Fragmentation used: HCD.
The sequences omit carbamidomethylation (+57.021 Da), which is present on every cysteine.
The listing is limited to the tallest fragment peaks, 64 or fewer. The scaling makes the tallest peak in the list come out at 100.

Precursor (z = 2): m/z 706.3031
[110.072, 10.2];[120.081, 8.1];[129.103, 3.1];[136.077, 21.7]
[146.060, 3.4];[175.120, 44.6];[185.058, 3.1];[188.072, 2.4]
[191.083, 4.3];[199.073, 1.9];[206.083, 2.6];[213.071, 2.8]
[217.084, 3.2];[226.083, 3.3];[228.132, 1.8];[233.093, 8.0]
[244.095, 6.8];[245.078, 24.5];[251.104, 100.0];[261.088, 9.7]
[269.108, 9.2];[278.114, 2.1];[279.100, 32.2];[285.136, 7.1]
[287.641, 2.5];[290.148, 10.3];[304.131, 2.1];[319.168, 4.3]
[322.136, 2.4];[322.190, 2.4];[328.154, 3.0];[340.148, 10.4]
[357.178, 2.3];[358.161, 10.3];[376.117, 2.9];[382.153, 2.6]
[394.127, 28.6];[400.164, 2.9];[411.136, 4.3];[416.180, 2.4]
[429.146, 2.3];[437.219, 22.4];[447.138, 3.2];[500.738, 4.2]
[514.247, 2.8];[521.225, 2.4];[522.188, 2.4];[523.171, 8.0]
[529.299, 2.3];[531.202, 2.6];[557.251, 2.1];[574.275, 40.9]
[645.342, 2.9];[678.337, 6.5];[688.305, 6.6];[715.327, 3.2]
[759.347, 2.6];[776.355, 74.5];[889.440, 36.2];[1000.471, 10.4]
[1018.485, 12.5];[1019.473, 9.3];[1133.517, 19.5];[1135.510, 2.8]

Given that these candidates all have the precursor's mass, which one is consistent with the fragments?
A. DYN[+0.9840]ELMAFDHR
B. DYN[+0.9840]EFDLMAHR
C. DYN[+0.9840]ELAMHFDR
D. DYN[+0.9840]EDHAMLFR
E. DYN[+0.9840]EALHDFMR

DYN[+0.9840]ELAMHFDR, choice C. Matches among the b and y ions: 9 for A, 8 for B, 11 for C, 8 for D and 7 for E.

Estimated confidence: 99%
Peak annotations: immonium H (110.07) | immonium F (120.08) | immonium Y (136.08) | y_1 (175.12) | internal-N[+0.9840]E-CO (217.08) | internal-N[+0.9840]E (245.08) | a_2 (251.10) | b_2-H2O (261.09) | internal-MH (269.11) | b_2 (279.10) | internal-HF (285.14) | y_2 (290.15) | internal-AMH (340.15) | internal-N[+0.9840]EL (358.16) | b_3-H2O (376.12) | b_3 (394.13) | internal-HFD (400.16) | internal-MHF (416.18) | y_3 (437.22) | y_8-H2O^2 (500.74) | internal-YN[+0.9840]EL (521.23) | b_4 (523.17) | internal-MHFD (531.20) | y_4-NH3 (557.25) | y_4 (574.28) | y_6 (776.36) | y_7 (889.44) | y_8-H2O (1000.47) | y_8 (1018.49) | y_9 (1133.52)